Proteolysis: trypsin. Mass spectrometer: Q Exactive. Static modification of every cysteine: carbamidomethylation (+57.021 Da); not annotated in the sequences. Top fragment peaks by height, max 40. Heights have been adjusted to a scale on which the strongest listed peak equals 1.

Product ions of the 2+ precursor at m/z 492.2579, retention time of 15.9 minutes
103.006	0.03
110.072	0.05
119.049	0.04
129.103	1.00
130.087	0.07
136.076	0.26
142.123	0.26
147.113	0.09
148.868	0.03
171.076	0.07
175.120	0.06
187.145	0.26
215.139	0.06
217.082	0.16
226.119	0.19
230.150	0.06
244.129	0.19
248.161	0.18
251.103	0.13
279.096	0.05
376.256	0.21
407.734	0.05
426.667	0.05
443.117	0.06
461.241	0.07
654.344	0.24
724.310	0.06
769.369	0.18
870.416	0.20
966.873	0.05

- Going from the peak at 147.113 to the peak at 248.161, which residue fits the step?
  The gap is 101.048, which matches threonine (T), residue mass 101.048.

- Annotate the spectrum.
  147.11: y1, 248.16: y2, 376.26: y3, 654.34: y5, 769.37: y6, 870.42: y7, 215.14: b2, 129.10: y1-H2O, 130.09: y1-NH3, 230.15: y2-H2O, 187.15: a2, 217.08: int TD, 244.13: int DK, 251.10: int DY-CO, 279.10: int DY, 136.08: imm Y

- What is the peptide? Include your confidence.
  ITDYDKTK
Confidence: high, 99%

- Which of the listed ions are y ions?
  y1, y2, y3, y5, y6 and y7.